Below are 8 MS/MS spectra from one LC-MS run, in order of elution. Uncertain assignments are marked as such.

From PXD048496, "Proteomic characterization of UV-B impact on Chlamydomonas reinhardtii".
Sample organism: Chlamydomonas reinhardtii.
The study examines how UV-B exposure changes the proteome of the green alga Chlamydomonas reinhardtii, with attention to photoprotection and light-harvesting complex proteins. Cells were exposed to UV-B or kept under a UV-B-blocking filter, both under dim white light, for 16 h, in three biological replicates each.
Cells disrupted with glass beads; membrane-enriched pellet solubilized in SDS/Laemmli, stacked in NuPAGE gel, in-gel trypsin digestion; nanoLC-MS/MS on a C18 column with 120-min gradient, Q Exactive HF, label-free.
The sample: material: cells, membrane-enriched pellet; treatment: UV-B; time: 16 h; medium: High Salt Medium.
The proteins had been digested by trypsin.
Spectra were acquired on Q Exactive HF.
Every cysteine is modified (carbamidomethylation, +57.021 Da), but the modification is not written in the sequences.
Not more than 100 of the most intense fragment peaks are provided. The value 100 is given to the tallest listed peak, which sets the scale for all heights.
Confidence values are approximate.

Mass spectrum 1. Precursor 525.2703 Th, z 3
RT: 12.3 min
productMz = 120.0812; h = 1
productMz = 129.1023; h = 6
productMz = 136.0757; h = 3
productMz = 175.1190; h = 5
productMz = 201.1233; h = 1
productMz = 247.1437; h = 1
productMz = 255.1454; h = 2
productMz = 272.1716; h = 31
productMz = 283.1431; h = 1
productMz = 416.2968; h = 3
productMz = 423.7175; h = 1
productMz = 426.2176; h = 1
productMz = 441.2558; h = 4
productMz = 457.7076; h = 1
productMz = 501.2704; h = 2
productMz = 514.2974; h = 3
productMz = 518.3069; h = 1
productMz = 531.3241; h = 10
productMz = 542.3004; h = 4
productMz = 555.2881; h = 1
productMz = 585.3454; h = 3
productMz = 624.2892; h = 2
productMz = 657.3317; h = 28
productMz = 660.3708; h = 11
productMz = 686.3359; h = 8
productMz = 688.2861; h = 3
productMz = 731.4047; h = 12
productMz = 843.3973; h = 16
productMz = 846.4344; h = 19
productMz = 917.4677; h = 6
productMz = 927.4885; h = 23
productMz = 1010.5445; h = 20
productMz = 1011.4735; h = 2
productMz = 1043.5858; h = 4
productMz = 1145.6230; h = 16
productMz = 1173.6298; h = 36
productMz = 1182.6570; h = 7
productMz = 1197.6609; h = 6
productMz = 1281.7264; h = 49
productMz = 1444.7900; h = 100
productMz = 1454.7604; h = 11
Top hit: GRGGLTDADAEDLKR (confidence 0.99)
Ions assigned:
y1	175.1190
y3	416.2968
y7++	423.7175
b5	441.2558
y4-NH3	514.2974
y4	531.3241
b6	542.3004
b7	657.3317
y5	660.3708
y6	731.4047
b9	843.3973
y7	846.4344
y8	917.4677
Likely interfering peptide: KYVVRPSSGVVEPR, 3+, precursor 524.97. Ions: y2 272.1716, y9 927.4885, y11 1182.6570, y12 1281.7264, y13 1444.7900

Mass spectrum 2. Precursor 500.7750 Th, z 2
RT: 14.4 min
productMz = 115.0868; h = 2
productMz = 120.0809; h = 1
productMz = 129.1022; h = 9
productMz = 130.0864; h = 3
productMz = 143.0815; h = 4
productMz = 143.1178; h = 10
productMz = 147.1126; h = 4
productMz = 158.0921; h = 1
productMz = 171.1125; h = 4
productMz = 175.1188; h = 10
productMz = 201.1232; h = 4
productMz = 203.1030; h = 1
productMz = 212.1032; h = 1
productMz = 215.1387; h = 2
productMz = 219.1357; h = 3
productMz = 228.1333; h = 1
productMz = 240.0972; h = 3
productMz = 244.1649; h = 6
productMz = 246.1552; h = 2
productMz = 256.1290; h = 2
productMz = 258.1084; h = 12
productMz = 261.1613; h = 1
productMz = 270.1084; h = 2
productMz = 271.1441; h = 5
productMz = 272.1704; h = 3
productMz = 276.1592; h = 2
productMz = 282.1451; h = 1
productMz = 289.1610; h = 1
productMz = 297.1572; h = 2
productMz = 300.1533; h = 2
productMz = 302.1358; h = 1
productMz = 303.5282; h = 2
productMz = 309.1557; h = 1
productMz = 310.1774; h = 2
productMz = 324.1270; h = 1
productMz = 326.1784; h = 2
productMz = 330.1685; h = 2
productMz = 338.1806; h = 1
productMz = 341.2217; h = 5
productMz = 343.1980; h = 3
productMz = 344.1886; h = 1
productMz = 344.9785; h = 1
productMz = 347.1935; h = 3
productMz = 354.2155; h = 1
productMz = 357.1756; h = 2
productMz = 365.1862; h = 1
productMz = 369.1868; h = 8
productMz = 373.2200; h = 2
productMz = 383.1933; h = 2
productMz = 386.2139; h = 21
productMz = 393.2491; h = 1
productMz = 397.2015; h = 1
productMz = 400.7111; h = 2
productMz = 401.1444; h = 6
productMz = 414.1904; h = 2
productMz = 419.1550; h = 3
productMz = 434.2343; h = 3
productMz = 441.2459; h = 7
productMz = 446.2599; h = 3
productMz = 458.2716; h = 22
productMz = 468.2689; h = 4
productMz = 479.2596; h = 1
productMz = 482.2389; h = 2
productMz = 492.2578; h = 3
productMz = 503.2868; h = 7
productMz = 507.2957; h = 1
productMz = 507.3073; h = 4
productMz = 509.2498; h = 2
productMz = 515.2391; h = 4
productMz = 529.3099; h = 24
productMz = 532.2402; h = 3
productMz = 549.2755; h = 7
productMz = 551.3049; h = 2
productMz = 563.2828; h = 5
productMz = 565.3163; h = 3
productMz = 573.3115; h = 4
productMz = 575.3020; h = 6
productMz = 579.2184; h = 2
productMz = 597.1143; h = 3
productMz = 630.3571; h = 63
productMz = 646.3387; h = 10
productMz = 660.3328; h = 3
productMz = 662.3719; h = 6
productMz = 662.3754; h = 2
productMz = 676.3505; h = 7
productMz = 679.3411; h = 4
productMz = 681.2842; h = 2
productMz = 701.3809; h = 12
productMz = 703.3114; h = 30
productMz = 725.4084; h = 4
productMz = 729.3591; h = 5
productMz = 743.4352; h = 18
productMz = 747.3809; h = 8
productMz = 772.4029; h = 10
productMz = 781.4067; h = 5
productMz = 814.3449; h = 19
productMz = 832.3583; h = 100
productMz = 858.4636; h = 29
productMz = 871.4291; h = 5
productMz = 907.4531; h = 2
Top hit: AADLTAPSVR (confidence 0.99)
Ions assigned:
a2	115.0868
b2	143.0815
y1-NH3	158.0921
y1	175.1188
b3-H2O	240.0972
internal APS	256.1290
b3	258.1084
internal ADL	300.1533
internal DLT	330.1685
y3-NH3	344.1886
internal TAPS	357.1756
y4-NH3	441.2459
y4	458.2716
prec-NH3++	492.2578
y5	529.3099
y6	630.3571
y7	743.4352
y8	858.4636

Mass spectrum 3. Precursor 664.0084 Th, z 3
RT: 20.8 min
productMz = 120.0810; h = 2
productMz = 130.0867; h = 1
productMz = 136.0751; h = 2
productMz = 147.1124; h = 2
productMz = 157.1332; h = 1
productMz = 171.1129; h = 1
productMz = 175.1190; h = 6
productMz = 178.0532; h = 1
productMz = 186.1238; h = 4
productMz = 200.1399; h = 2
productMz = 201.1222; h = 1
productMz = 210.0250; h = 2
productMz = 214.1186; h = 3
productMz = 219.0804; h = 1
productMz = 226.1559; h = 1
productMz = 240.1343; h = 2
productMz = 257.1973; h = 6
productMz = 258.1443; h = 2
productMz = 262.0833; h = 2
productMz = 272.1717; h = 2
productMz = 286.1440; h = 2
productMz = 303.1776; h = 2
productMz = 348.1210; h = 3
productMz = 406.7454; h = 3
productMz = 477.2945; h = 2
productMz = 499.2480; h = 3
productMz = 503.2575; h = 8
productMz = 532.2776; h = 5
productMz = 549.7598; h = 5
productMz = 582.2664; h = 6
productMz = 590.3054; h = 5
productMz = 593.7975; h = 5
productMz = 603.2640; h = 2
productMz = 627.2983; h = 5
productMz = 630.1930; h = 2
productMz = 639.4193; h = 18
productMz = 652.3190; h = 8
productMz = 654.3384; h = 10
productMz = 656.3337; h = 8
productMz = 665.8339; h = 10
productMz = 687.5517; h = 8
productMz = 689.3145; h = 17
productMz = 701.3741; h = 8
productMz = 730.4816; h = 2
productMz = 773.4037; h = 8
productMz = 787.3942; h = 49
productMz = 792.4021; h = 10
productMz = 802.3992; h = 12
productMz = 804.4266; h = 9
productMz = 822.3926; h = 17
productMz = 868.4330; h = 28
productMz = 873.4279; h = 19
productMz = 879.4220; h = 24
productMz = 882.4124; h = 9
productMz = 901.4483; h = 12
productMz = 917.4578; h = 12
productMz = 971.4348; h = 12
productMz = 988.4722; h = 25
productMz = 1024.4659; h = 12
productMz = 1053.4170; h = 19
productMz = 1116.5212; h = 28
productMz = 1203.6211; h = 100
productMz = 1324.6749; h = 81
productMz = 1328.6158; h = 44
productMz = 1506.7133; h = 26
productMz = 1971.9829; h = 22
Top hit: VRIDSTDNRETLFGGGPR (confidence 0.90)
Ions assigned:
b2-NH3++	120.0810
y1	175.1190
y2	272.1717
y6	590.3054
b10++	593.7975
b7	787.3942
y8	804.4266
y11	1203.6211
y14	1506.7133

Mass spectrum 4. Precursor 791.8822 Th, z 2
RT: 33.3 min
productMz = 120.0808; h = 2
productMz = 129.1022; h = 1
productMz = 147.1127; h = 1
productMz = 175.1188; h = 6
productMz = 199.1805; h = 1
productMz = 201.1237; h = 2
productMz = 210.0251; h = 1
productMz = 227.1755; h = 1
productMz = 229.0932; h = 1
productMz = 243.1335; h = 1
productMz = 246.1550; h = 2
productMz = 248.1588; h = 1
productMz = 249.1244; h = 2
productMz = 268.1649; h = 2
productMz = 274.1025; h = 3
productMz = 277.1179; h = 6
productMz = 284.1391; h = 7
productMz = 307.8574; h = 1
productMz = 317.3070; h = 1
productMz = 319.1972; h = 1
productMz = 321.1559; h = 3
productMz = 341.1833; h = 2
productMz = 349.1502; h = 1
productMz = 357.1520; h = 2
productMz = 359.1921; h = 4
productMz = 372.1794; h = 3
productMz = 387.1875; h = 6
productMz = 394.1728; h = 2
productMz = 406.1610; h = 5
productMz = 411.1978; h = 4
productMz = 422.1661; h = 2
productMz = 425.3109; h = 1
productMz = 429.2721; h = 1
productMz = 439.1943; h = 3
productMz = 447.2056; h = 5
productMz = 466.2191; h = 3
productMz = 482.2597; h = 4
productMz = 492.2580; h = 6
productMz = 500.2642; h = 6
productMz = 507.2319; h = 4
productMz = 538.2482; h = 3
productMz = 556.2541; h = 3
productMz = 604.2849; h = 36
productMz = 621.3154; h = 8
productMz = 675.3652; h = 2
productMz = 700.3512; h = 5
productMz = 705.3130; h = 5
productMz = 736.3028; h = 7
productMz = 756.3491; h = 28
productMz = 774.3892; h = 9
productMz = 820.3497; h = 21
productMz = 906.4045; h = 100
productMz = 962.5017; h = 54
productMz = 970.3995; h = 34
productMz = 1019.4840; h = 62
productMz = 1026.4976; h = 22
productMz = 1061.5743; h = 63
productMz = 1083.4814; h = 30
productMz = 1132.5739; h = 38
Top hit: GTDILLGGNADYM[Oxidation]AR (confidence 0.90)
Ions assigned:
y1	175.1188
y2	246.1550
b3	274.1025
a4	359.1921
b4	387.1875
b5-H2O	482.2597
y4-CH4SO	492.2580
b5	500.2642
y4	556.2541
y9-CH4SO	906.4045
y9	970.3995
y10-CH4SO	1019.4840
y10	1083.4814
y11-CH4SO	1132.5739

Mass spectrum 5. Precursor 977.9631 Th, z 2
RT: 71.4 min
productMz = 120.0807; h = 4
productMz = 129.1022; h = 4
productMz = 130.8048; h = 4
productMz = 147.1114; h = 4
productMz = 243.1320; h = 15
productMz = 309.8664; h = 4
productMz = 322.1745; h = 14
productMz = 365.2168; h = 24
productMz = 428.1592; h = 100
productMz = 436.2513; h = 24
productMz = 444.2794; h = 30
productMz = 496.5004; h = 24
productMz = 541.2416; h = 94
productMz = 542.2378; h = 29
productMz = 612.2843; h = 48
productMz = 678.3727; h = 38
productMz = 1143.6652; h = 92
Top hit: IEFNVNDACDVFSPSLK (confidence 0.90)
Ions assigned:
immonium F	120.0807
y1-H2O	129.1022
y1	147.1114
b2	243.1320
y4	444.2794
y6	678.3727

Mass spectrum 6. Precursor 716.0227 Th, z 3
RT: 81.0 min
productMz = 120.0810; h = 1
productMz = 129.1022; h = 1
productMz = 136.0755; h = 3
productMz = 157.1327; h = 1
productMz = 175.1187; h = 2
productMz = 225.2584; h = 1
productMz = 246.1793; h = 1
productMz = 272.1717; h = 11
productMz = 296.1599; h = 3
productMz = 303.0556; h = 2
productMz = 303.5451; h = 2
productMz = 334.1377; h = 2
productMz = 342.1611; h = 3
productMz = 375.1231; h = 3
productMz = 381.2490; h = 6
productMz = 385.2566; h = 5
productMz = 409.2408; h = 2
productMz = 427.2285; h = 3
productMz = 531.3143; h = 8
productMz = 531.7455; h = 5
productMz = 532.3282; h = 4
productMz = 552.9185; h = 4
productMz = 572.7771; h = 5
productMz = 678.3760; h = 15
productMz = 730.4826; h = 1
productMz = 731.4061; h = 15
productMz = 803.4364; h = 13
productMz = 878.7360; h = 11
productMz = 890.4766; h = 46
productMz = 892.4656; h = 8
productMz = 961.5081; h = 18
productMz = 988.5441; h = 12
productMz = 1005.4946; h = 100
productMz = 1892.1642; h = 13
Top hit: KIEFNVYEACDVFGEVVK (confidence 0.90)
Ions assigned:
immonium F	120.0810
y1-H2O	129.1022
immonium Y	136.0755
y2	246.1793
internal FGE	334.1377
y5	531.3143
y6	678.3760
b6	731.4061
y8	892.4656
b8-H2O	1005.4946

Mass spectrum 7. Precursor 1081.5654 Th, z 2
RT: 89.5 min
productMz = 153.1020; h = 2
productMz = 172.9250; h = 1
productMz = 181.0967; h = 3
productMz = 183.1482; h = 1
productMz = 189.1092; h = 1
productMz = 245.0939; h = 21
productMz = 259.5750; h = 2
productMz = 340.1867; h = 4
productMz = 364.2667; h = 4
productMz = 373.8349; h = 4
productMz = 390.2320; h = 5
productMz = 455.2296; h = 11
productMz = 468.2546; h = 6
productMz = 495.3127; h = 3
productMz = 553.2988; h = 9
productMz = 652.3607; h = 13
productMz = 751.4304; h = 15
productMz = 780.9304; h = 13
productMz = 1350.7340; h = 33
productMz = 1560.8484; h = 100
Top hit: [Gln->pyro-Glu]-QFVPM[Oxidation]PIEQQTIVVYAATK (confidence 0.90)
Ions assigned:
internal PM[Oxidation]	245.0939
internal PIE	340.1867
y4	390.2320
b4	455.2296
y5	553.2988
y6	652.3607
y7	751.4304
y14++	780.9304
y12	1350.7340
y14	1560.8484

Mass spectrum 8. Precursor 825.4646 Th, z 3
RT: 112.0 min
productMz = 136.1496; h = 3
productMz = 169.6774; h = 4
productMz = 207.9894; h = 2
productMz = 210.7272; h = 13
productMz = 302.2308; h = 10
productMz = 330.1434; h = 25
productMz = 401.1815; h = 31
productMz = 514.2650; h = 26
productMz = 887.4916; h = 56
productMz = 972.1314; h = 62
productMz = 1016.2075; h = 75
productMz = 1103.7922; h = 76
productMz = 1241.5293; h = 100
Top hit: [Gln->pyro-Glu]-QFAAIVNPPQAAILAVGASTPTVVR (confidence 0.60)
Ions assigned:
b3	330.1434
b4	401.1815
b5	514.2650
y9	887.4916